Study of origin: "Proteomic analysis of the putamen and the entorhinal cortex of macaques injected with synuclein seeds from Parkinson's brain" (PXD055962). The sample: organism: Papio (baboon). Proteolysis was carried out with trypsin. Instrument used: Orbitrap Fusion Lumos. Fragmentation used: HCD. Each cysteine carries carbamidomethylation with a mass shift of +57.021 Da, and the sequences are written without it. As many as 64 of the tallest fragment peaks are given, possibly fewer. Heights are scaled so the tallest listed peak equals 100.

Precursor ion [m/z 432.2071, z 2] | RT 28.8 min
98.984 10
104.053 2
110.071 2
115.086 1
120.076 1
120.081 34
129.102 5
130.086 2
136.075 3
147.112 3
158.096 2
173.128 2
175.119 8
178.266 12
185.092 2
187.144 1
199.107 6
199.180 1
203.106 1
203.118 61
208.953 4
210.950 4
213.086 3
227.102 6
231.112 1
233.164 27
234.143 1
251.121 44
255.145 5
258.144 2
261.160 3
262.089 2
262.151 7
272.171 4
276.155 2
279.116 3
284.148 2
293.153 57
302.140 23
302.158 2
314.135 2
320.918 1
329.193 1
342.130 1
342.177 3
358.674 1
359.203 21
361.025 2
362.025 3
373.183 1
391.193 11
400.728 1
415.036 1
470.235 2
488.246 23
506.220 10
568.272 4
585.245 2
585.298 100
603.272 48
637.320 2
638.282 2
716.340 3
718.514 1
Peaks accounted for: {"175.12": "y(1) +R", "272.17": "y(2) +P", "359.20": "y(3) +S", "488.25": "y(4) +E", "585.30": "y(5) +P", "293.15": "y(5)^2", "716.34": "y(6) +M", "358.67": "y(6)^2", "279.12": "b(2) +FM", "255.15": "y(2)-17", "342.18": "y(3)-17", "470.24": "y(4)-18", "568.27": "y(5)-17", "284.15": "y(5)-18^2", "251.12": "a(2)", "185.09": "int SP", "199.11": "int PE-28", "227.10": "int PE", "314.14": "int PES", "104.05": "M immonium", "120.08": "F immonium"}
Best hit: FMPESPR, probability 99%
Modified residues: none; Formula: C38H58N10O11S; Calculated monoisotopic mass: 862.4007 Da; Precursor error: -1.2 ppm; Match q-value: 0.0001; Precursor neutral mass: 862.400 Da; Order not shown by the fragments: none